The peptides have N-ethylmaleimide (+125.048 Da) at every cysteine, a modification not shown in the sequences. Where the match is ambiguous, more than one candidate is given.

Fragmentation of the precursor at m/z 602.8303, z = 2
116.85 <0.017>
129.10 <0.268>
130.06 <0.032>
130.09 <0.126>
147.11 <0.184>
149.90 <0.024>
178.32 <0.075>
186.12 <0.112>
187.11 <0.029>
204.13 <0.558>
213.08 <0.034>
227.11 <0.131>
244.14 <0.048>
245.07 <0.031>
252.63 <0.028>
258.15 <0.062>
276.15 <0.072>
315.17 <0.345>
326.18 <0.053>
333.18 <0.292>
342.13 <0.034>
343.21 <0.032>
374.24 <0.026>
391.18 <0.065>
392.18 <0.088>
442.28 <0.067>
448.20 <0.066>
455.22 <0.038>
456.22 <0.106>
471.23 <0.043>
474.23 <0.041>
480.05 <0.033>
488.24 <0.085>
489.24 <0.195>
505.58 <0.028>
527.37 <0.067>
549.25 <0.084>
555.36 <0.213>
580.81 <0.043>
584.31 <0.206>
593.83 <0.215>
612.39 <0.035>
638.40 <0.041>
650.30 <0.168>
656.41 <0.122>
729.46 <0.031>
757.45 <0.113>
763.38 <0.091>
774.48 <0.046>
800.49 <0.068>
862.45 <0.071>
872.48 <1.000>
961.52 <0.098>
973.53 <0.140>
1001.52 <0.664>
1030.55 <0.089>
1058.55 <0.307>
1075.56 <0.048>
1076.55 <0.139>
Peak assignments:
| m/z | ion |
|---|---|
| 147.11 | y1 |
| 204.13 | y2 |
| 333.18 | y3 |
| 448.20 | y4 |
| 549.25 | y5 |
| 650.30 | y6 |
| 763.38 | y7 |
| 862.45 | y8 |
| 961.52 | y9 |
| 244.14 | b2 |
| 343.21 | b3 |
| 442.28 | b4 |
| 555.36 | b5 |
| 656.41 | b6 |
| 757.45 | b7 |
| 872.48 | b8 |
| 1001.52 | b9 |
| 1058.55 | b10 |
| 129.10 | y1-H2O |
| 130.09 | y1-NH3 |
| 186.12 | y2-H2O |
| 187.11 | y2-NH3 |
| 315.17 | y3-H2O |
| 227.11 | b2-NH3 |
| 326.18 | b3-NH3 |
| 638.40 | b6-H2O |
| 729.46 | a7 |
| 973.53 | a9 |
| 1030.55 | a10 |
| 593.83 | precursor-H2O^2 |
| 245.07 | int DE |
Assignment: SRVVITTDEGK (secure)
Modified residues: none
Calculated mass: 1203.6459 Da
Error: +0.1 ppm
Share of listed intensity explained: 77%
Observed mass: 1203.646 Da

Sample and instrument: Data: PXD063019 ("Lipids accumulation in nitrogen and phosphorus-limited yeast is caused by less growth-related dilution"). The study covers Yarrowia lipolytica and Rhodotorula toruloides. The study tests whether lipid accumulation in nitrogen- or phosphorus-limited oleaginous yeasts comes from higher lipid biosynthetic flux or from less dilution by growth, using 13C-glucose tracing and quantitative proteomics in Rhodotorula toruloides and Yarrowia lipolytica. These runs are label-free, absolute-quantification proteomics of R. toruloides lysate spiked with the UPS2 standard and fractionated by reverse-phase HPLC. Cleavage enzyme: trypsin. How were the ions fragmented? By HCD.